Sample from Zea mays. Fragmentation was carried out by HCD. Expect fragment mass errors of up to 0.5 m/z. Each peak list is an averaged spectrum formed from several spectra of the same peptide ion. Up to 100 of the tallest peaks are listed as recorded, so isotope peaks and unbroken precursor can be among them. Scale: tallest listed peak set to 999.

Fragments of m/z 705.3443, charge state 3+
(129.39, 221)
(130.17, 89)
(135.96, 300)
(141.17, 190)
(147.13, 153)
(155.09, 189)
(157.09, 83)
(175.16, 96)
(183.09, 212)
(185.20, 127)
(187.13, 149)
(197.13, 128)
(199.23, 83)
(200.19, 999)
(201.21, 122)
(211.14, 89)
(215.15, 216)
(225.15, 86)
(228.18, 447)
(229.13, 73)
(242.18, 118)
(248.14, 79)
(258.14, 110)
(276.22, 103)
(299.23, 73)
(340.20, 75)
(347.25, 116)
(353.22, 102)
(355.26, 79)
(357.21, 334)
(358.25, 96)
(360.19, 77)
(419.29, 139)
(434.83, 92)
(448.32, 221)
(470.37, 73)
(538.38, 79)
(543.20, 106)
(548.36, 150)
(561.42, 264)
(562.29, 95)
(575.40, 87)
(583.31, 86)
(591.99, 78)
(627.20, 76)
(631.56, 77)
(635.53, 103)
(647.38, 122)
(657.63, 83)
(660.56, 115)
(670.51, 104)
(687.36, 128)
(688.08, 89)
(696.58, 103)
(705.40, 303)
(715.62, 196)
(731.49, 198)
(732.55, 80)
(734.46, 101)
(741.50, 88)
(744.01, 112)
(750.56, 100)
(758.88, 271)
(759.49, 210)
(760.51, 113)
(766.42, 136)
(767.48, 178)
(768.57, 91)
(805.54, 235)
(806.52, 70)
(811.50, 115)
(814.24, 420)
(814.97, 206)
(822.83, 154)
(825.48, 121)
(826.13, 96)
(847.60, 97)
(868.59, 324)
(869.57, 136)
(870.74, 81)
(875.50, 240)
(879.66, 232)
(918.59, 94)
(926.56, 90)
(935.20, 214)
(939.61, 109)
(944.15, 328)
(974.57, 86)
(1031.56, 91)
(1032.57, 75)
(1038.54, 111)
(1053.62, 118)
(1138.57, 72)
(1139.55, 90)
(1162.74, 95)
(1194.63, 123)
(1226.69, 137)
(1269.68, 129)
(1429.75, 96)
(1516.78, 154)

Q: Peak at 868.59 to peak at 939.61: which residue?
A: The spacing of 71.02 matches alanine (A), whose residue mass is 71.04.

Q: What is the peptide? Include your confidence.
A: NIELQSC[+57.0215]SENAHAVLTAEK 99%

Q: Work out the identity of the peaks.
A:
147.13,y1+
200.19,a2+
211.14,b2-NH3+
228.18,b2+
276.22,y2+
340.20,b3-NH3+
347.25,y3+
357.21,b3+
358.25,b3+ iso1
434.83,y8++
448.32,y4+
561.42,y5+
562.29,y5+ iso1
591.99,y11++
635.53,y12++
660.56,y6+
715.62,y13++
731.49,y7+
732.55,y7+ iso1
758.88,y14++
868.59,y8+
869.57,y8+ iso1
875.50,b16-H2O++
879.66,y16++
939.61,y9+
944.15,y17++
1053.62,y10+
1269.68,y12+
1429.75,y13+
1516.78,y14+

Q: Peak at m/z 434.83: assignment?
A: m/z 434.83 = y8++; the last 8 residues (HAVLTAEK), charge 2+.

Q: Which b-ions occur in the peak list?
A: b2 and b3.

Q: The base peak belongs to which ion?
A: You are looking at a2+ at m/z 200.19, which corresponds to the first 2 residues (NI), charge 1+, minus CO.

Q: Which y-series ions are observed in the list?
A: y1, y2, y3, y4, y5, y6, y7, y8, y9, y10, y11, y12, y13, y14, y16 and y17.